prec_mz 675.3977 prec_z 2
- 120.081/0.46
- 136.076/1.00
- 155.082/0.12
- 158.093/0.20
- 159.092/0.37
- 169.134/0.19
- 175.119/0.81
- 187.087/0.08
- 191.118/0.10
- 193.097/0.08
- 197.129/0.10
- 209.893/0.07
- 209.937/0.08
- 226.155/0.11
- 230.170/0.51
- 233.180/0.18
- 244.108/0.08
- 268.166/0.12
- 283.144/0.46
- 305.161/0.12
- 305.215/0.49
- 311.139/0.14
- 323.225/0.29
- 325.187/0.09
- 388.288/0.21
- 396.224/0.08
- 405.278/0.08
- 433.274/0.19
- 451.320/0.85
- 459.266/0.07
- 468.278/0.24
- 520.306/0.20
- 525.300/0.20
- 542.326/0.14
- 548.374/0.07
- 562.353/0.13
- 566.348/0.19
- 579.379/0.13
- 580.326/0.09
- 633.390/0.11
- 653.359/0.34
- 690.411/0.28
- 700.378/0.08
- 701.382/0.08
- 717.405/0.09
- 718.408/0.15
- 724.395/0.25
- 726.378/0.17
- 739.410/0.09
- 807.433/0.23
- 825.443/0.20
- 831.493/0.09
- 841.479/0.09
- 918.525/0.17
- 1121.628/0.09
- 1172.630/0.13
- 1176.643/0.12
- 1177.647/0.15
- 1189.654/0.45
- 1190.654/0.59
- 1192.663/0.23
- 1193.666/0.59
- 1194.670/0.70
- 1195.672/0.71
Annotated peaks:
* 175.119 = y1
* 717.405 = y7
* 459.266 = y9++
* 433.274 = b1
* 520.306 = b2
* 633.390 = b3
* 690.411 = b4
* 158.093 = y1-NH3
* 305.161 = y2-NH3
* 700.378 = y7-NH3
* 405.278 = a1
* 120.081 = imm F
* 305.215 = intact tag
Peptide: (+304.21)-QSIGPVAAFR, probability 0.99
PTMs: a TMTpro tag on the N-terminus
Calculated mass: 1348.7788 Da
Precursor mass error: +1.5 ppm
Matched intensity: 21%
Protein: Acyl-CoA synthetase short-chain family member 3, mitochondrial (Acss3, A0A0G2K047)
Protein positions: 621-630
Taxon: Rattus norvegicus
Measured neutral mass: 1348.781 Da
Stretches of unproven order: P5-F9

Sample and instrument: Taxonomy: Rattus norvegicus. Conditions of this sample: strain: Wistar (RjHan:WI), male; material: liver; fraction: 1. Cleaved with trypsin. The spectra come from Q Exactive HF, and fragmentation was by HCD.